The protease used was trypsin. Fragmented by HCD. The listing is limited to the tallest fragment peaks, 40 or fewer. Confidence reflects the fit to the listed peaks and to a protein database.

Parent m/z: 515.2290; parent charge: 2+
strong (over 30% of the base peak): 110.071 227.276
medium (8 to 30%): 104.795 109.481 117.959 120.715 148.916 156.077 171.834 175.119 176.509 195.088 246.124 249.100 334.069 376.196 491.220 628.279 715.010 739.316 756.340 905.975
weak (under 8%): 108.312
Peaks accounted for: H immonium at 110.071; y6 at 756.340; y5 at 628.279; y4 at 491.220; y1 at 175.119; y3 at 376.196; y6-NH3 at 739.316; a2 at 246.124
Best candidate: SWQHDNSR, 0.99
Mods: none; Molecular formula: C42H60N16O15; Explained intensity: 52%; Backbone bonds with an ion: 5 of 7; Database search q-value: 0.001; Residues the ladder does not order: S1-W2, N6-S7